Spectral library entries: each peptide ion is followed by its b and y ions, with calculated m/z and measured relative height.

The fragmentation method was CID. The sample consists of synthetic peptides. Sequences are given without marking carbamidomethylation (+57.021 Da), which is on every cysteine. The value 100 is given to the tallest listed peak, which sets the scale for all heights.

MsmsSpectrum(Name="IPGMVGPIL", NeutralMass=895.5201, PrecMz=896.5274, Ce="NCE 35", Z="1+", mz=np.array([268.166, 342.239, 399.260, 498.329, 555.296, 629.369, 652.349, 686.391, 765.433, 783.443]), abundance=np.array([4, 8, 18, 80, 36, 5, 25, 12, 100, 63]), assignment=["b3", "y3", "y4", "y5", "b6", "y6", "b7", "y7", "b8", "y8"])

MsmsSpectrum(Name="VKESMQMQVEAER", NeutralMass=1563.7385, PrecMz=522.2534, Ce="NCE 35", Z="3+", mz=np.array([175.119, 228.171, 252.624, 302.158, 304.162, 352.176, 357.213, 366.188, 375.199, 417.696, 431.708, 444.245, 481.725, 495.737, 504.241, 531.260, 561.258, 575.286, 595.781, 603.310, 604.774, 631.299, 669.295, 695.821, 703.344, 731.368, 733.342, 834.385, 862.409, 962.443, 1061.512]), abundance=np.array([5, 8, 2, 9, 5, 11, 13, 9, 26, 10, 30, 7, 57, 21, 100, 12, 8, 14, 18, 72, 6, 5, 21, 3, 25, 20, 6, 20, 10, 11, 2]), assignment=["y1", "b2", "y4^2", "y5^2", "y2", "b6^2", "b3", "y6^2", "y3", "b7^2", "y7^2", "b4", "b8^2", "y8^2", "y4", "b9^2", "y9^2", "b5", "b10^2", "y5", "y10^2", "b11^2", "y11^2", "b12^2", "b6", "y6", "y12^2", "b7", "y7", "b8", "b9"])

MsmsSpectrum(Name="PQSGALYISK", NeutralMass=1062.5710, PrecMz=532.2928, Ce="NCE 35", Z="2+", mz=np.array([226.119, 234.145, 313.151, 347.229, 347.710, 370.172, 419.737, 441.209, 483.766, 510.292, 554.293, 623.376, 694.413, 717.357, 751.435, 830.441, 838.467, 917.473, 966.525]), abundance=np.array([30, 10, 8, 6, 1, 2, 2, 3, 5, 11, 3, 6, 3, 5, 15, 6, 100, 3, 8]), assignment=["b2", "y2", "b3", "y3", "y6^2", "b4", "y8^2", "b5", "y9^2", "y4", "b6", "y5", "y6", "b7", "y7", "b8", "y8", "b9", "y9"])

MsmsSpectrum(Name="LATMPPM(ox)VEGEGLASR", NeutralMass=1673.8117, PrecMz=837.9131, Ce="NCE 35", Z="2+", mz=np.array([286.176, 417.217, 503.294, 581.282, 629.808, 632.336, 689.358, 695.329, 745.853, 781.371, 818.400, 917.469, 986.469, 1161.557, 1172.533, 1258.610]), abundance=np.array([3, 2, 2, 1, 100, 1, 4, 13, 5, 3, 3, 2, 1, 5, 1, 48]), assignment=["b3", "b4", "y5", "y11^2", "y12^2", "y6", "y7", "y13^2", "y14^2", "y15^2", "y8", "y9", "b9", "y11", "b11", "y12"])

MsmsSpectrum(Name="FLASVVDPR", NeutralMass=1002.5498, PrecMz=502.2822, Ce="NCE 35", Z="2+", mz=np.array([175.119, 261.160, 272.172, 332.197, 372.206, 387.199, 419.229, 486.267, 518.297, 585.336, 617.366, 672.367, 732.393, 743.405, 829.445]), abundance=np.array([10, 27, 100, 10, 4, 14, 6, 50, 18, 11, 8, 20, 57, 55, 23]), assignment=["y1", "b2", "y2", "b3", "y7^2", "y3", "b4", "y4", "b5", "y5", "b6", "y6", "b7", "y7", "b8"])

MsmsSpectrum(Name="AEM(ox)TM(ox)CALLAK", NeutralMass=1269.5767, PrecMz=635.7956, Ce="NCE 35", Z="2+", mz=np.array([201.087, 218.150, 331.234, 348.122, 444.318, 449.170, 515.355, 535.756, 596.205, 600.277, 675.386, 756.236, 822.421, 827.273, 923.469, 940.357, 1053.441, 1070.504, 1124.479]), abundance=np.array([3, 18, 33, 7, 18, 4, 8, 100, 12, 6, 27, 4, 17, 8, 43, 30, 38, 12, 33]), assignment=["b2", "y2", "y3", "b3", "y4", "b4", "y5", "y9^2", "b5", "y10^2", "y6", "b6", "y7", "b7", "y8", "b8", "b9", "y9", "b10"])

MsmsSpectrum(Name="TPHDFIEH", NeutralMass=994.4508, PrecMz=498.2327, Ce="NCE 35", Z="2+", mz=np.array([156.077, 399.182, 447.709, 545.272, 660.299, 797.358, 840.389]), abundance=np.array([2, 100, 2, 1, 2, 2, 2]), assignment=["y1", "y6^2", "y7^2", "y4", "y5", "y6", "b7"])

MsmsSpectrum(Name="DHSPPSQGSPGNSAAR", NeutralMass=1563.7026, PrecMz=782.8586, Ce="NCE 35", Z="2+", mz=np.array([253.093, 340.125, 404.225, 564.773, 613.300, 621.263, 656.816, 672.342, 725.345, 749.321, 759.374, 816.396, 893.375, 944.454, 1031.486, 1128.539, 1225.592, 1312.624]), abundance=np.array([7, 11, 2, 5, 100, 1, 21, 10, 10, 4, 3, 9, 4, 2, 2, 6, 37, 11]), assignment=["b2", "b3", "y4", "y12^2", "y13^2", "b6", "y14^2", "y7", "y15^2", "b7", "y8", "y9", "b9", "y10", "y11", "y12", "y13", "y14"])

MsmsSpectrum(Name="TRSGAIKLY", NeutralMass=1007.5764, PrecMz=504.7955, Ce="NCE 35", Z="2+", mz=np.array([182.081, 295.165, 357.716, 414.259, 423.260, 473.247, 586.331, 714.426, 827.510]), abundance=np.array([5, 14, 3, 100, 12, 5, 26, 42, 5]), assignment=["y1", "y2", "b7^2", "b8^2", "y3", "b5", "b6", "b7", "b8"])

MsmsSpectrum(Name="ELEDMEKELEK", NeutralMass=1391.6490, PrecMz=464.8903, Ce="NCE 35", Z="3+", mz=np.array([276.155, 323.692, 388.213, 389.239, 453.734, 502.716, 511.247, 518.282, 575.768]), abundance=np.array([2, 5, 7, 5, 49, 5, 100, 4, 29]), assignment=["y2", "y5^2", "y6^2", "y3", "y7^2", "b8^2", "y8^2", "y4", "y9^2"])

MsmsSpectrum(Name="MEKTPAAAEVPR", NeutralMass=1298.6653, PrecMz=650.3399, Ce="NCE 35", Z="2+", mz=np.array([261.090, 272.172, 371.240, 389.185, 405.727, 456.251, 490.233, 500.283, 520.298, 571.320, 584.820, 642.357, 713.394, 729.360, 800.397, 810.447, 911.495, 929.440, 1028.508, 1039.589]), abundance=np.array([3, 4, 6, 16, 2, 2, 39, 2, 22, 5, 3, 44, 2, 2, 1, 100, 33, 3, 2, 3]), assignment=["b2", "y2", "y3", "b3", "y8^2", "y9^2", "b4", "y4", "y10^2", "y5", "y11^2", "y6", "y7", "b7", "b8", "y8", "y9", "b9", "b10", "y10"])

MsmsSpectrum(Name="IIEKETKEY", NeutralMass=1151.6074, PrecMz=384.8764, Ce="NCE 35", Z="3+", mz=np.array([182.081, 227.175, 242.660, 307.181, 399.206, 463.727, 486.274, 520.269, 540.266, 669.309, 797.404]), abundance=np.array([5, 15, 1, 2, 5, 100, 7, 88, 3, 3, 1]), assignment=["y1", "b2", "b4^2", "b5^2", "y6^2", "y7^2", "b8^2", "y8^2", "y4", "y5", "y6"])

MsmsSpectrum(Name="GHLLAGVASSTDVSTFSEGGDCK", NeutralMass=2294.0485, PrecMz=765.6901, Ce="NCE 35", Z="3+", mz=np.array([307.143, 308.172, 403.730, 421.256, 422.170, 447.246, 450.182, 479.192, 492.293, 497.769, 500.706, 536.213, 544.222, 549.314, 555.283, 593.756, 604.817, 648.383, 651.269, 665.256, 698.857, 701.793, 719.420, 745.309, 752.288, 772.391, 788.825, 806.452, 815.907, 824.344, 873.878, 880.429, 893.484, 899.356, 902.389, 908.939, 937.450, 994.532, 1000.404, 1074.979, 1087.436, 1109.559, 1186.505, 1208.627, 1295.659, 1301.531, 1402.579]), abundance=np.array([18, 5, 2, 2, 19, 1, 4, 26, 12, 6, 4, 76, 16, 4, 32, 12, 74, 53, 11, 55, 44, 7, 15, 27, 100, 5, 6, 24, 53, 8, 2, 96, 7, 67, 6, 41, 41, 34, 41, 35, 82, 14, 12, 11, 4, 9, 1]), assignment=["y2", "b3", "b9^2", "b4", "y3", "b10^2", "y8^2", "y4", "b5", "b11^2", "y9^2", "y5", "y10^2", "b6", "b12^2", "y11^2", "b13^2", "b7", "y12^2", "y6", "b15^2", "y13^2", "b8", "y14^2", "y7", "b16^2", "y15^2", "b9", "b17^2", "y16^2", "y17^2", "b18^2", "b10", "y8", "y18^2", "b19^2", "b20^2", "b11", "y9", "b22^2", "y10", "b12", "y11", "b13", "b14", "y12", "y13"])